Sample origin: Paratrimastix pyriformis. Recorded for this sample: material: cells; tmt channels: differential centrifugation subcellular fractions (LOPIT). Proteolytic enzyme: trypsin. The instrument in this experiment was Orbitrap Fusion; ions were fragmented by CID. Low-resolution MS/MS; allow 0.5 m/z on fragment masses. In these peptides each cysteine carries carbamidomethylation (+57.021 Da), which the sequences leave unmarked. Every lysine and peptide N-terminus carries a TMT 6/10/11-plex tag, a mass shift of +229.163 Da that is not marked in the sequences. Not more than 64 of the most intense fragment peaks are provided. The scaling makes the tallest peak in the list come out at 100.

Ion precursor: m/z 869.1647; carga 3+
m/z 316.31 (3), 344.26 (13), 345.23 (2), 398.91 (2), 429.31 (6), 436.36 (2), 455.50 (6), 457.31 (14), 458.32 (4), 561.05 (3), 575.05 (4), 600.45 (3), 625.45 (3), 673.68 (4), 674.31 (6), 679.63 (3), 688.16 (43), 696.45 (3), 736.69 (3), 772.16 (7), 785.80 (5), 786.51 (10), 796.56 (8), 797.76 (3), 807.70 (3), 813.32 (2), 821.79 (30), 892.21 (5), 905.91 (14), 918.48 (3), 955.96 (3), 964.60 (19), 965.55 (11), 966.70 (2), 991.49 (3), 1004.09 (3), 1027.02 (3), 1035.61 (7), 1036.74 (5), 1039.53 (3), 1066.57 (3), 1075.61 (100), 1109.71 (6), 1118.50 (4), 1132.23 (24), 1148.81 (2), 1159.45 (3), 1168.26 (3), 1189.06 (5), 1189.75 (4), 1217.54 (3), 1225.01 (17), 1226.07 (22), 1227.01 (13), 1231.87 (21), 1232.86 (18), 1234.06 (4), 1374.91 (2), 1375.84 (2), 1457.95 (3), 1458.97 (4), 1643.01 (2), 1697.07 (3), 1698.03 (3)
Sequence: NLPAAGRPAAPEPVAPAPVAASVPR
Chance of being right: 99%
Monoisotopic mass: 2604.4703 Da | Mass error: +0.8 ppm | Matched intensity: 47% | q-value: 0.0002 | Protein's organism: Paratrimastix pyriformis | Order not shown by the fragments: P3-A4, G6-R7, P8-A10, P11-E12, P16-A17, P18-V19, A20-R25
Matched peaks:
316.31 → a(1)
344.26 → b(1)
398.91 → y(8)^2+
429.31 → a(2)
455.50 → b(7)^2+
457.31 → b(2)
575.05 → b(10)^2+
600.45 → y(6)
625.45 → b(4)
688.16 → b(12)^2+
696.45 → b(5)
736.69 → b(13)^2+
796.56 → y(8)
821.79 → b(15)^2+
905.91 → b(17)^2+
964.60 → y(10)
965.55 → y(10) isotope
1035.61 → y(11)
1036.74 → y(11) isotope
1148.81 → b(10)
1231.87 → y(13)
1232.86 → y(13) isotope
1374.91 → b(12)
1375.84 → b(12) isotope
1457.95 → y(15)
1458.97 → y(15) isotope
1697.07 → y(18)
1698.03 → y(18) isotope